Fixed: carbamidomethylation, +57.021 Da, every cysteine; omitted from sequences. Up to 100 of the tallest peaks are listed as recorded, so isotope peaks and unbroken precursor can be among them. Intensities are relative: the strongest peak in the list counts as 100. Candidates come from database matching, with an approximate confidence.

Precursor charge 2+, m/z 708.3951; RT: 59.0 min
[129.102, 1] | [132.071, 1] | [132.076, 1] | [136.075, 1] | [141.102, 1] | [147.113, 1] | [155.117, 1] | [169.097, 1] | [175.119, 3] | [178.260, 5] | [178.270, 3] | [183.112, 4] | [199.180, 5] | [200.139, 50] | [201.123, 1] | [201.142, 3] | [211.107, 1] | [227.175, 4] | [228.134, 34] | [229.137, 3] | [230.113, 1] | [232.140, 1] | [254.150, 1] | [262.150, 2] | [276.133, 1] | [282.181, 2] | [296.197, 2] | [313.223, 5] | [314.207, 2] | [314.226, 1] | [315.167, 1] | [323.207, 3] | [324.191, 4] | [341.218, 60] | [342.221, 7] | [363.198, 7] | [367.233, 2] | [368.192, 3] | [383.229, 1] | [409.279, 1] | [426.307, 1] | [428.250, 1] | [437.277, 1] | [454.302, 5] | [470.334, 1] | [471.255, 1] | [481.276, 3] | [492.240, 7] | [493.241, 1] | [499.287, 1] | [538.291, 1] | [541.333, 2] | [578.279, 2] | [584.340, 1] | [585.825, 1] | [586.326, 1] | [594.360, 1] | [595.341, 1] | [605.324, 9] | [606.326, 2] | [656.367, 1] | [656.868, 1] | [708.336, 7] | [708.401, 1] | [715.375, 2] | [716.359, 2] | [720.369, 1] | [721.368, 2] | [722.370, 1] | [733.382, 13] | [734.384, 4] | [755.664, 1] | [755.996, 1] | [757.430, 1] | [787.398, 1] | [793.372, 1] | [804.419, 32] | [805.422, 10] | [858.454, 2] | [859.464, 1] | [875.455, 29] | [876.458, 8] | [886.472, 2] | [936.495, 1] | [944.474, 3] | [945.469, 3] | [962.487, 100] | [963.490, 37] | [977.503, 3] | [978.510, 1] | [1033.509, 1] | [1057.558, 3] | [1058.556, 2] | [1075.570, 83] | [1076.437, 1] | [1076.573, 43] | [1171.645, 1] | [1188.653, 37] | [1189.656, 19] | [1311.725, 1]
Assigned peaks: y1 = 175.119, internal LS-18 = 183.112, internal LL-28 = 199.180, a2 = 200.139, internal LS = 201.123, a2 M+1 = 201.142, b2-17 = 211.107, internal LL = 227.175, b2 = 228.134, b2 M+1 = 229.137, internal SAA = 230.113, y2 = 262.150, internal LLS-18 = 296.197, a3 = 313.223, internal LLS = 314.207, a3 M+1 = 314.226, b3-18 = 323.207, b3-17 = 324.191, b3 = 341.218, b3 M+1 = 342.221, y3 = 363.198, a4 = 426.307, b4-17 = 437.277, b4 = 454.302, y4 = 492.240, y4 M+1 = 493.241, y10(2+) = 538.291, b5 = 541.333, y11-18(2+) = 585.825, y11-18(2+) M+1 = 586.326, b6-18 = 594.360, b6-17 = 595.341, y5 = 605.324, y5 M+1 = 606.326, y6-18 = 715.375, y6-17 = 716.359, y6 = 733.382, y6 M+1 = 734.384, y7-17 = 787.398, y7 = 804.419, y7 M+1 = 805.422, y8 = 875.455, y8 M+1 = 876.458, y9-18 = 944.474, y9-18 M+1 = 945.469, y9 = 962.487, y9 M+1 = 963.490, y10-18 = 1057.558, y10-18 M+1 = 1058.556, y10 = 1075.570, y10 M+1 = 1076.573, y11 = 1188.653, y11 M+1 = 1189.656
Candidate sequences:
#1 NLLLSAAQLETSR (prob. 0.99)
Elemental formula: C60H106N18O21
Monoisotopic mass: 1414.7780 Da
Mass error: -1.7 ppm
Explained intensity: 90%
Bond coverage: 11 of 12
From protein: Sidoreflexin (SFXN3, A0A8I5NL28)
Location: 35-47
Neutral mass: 1414.776 Da
Order not shown by the fragments: N1-L2

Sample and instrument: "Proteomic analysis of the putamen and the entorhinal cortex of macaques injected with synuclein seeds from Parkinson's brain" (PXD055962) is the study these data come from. The sample: organism: Papio (baboon). The digesting enzyme was trypsin. Instrument: Orbitrap Fusion Lumos, HCD.